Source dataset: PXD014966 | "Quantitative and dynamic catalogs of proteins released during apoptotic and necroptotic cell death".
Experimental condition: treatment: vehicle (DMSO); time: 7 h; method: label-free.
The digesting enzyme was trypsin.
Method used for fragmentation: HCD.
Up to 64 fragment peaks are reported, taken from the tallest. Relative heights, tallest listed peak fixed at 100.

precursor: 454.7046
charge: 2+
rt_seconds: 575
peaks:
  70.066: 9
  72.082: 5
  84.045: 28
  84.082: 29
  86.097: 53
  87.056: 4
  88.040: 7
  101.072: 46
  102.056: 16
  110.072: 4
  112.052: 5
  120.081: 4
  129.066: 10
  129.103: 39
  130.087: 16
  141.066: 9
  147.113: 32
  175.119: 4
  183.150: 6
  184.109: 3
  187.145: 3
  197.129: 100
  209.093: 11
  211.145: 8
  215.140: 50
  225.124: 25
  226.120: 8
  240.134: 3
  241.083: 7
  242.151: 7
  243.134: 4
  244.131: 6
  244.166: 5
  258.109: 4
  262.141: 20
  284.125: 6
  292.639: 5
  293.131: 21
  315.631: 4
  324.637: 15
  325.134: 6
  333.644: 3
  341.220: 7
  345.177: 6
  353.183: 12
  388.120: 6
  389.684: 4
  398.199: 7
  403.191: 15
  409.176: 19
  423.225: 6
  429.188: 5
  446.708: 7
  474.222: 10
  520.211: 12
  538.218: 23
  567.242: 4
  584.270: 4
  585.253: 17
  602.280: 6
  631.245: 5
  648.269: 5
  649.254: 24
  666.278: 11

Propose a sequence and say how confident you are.
1) ELQEM[+15.9949]DK, 99%

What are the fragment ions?
84.05 = imm(E-H2O) | 84.08 = imm(K-NH3) | 86.10 = imm(L/I) | 88.04 = imm(D) | 101.07 = imm(Q) | 102.06 = a1 | 129.10 = y1-H2O | 130.09 = y1-NH3 | 147.11 = y1 | 215.14 = a2 | 225.12 = b2-H2O | 242.15 = internal-LQ | 243.13 = b2 | 244.13 = y2-H2O | 258.11 = internal-QE | 262.14 = y2 | 324.64 = y5-H2O++ | 333.64 = y5++ | 345.18 = y3-CH4SO | 353.18 = b3-H2O | 409.18 = y3 | 474.22 = y4-CH4SO | 520.21 = y4-H2O | 538.22 = y4 | 602.28 = y5-CH4SO | 648.27 = y5-H2O | 649.25 = y5-NH3 | 666.28 = y5

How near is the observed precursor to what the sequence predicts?
m/z calculated: 454.7051. Resulting error: -1.2 ppm.

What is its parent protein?
Rho GDP-dissociation inhibitor 2 (ARHGDIB, P52566), residues 34 to 40.

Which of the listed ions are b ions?
b2.